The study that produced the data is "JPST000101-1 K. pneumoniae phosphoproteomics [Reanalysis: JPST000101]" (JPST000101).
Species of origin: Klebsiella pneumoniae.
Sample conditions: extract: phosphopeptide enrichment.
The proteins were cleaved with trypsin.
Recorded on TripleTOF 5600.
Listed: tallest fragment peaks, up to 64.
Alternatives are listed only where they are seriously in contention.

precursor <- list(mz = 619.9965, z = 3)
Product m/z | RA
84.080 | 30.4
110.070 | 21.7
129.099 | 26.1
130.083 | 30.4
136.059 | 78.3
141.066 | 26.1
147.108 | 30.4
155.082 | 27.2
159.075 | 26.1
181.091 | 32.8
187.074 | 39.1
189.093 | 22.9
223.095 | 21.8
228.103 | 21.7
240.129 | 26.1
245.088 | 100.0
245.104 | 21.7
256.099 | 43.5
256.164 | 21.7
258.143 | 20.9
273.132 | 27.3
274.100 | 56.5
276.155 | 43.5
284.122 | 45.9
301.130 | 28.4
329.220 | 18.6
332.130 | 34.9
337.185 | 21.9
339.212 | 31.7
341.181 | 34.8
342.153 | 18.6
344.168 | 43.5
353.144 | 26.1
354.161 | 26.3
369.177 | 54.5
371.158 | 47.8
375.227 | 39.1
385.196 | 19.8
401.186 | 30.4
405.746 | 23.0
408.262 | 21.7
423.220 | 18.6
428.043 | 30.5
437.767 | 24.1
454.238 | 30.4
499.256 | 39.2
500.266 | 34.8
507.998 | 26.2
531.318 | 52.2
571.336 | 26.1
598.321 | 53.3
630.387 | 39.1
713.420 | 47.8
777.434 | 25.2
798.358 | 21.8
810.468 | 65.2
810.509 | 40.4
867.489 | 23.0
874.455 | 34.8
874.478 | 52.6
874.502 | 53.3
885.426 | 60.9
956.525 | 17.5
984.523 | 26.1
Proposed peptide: GESLKPGESVPM[Oxidation]VGVVEK, high
Monoisotopic mass: 1856.9554 Da
Precursor error: +6.6 ppm
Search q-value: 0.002
Annotated peaks:
mz,ion
276.155,y2
375.227,y3
531.318,y5
630.387,y6
777.434,y7
874.478,y8
187.074,b2
274.100,b3
258.143,b5^2
885.426,b9
984.523,b10
713.420,y7-64
956.525,y9-17
256.099,b3-18
369.177,b4-18
159.075,a2
329.220,internal-SLK
344.168,internal-VPM[Oxidation]
371.158,internal-PGES
401.186,internal-PM[Oxidation]VG
84.080,immonium K-17